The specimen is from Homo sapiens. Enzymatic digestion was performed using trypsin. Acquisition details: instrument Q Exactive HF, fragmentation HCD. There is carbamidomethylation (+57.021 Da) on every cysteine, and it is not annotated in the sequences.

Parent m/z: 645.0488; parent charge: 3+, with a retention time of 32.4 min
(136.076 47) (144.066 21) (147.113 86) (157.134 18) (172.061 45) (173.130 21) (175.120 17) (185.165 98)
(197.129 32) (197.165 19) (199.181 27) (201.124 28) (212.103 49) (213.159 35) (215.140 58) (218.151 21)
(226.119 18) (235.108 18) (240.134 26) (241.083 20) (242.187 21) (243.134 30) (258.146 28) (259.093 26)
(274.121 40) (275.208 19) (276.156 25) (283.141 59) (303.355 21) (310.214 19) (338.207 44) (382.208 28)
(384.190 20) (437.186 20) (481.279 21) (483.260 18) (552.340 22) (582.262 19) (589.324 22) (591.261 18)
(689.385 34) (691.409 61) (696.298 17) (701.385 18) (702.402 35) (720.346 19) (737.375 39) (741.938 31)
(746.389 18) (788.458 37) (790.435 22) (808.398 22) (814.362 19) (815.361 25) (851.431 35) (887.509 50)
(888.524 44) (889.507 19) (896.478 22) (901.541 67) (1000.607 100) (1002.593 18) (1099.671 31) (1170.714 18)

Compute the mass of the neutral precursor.
Using (m/z − 1.00728) × 3, the mass is 1932.125 Da.

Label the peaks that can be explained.
y1 at 147.113; a2 at 197.129; internal PNA at 283.141; a3 at 310.214; b3 at 338.207; internal PNAV at 382.208; internal TPNA at 384.190; internal PNAVV at 481.279; b5 at 552.340; y6 at 689.385; y13++ at 691.409; y14++ at 741.938; y7 at 788.458; y8 at 901.541; y9 at 1000.607; y10 at 1099.671; y11 at 1170.714

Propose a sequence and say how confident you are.
(pyro)-QLLLTPNAVVIVEDAKVK
Confidence: very high, 99%

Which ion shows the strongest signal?
The peak at m/z 1000.607 is assigned to y9, which represents the last 9 residues (VIVEDAKVK), charge 1+.

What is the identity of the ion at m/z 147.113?
m/z 147.113 is y1: the last residue (K), charge 1+.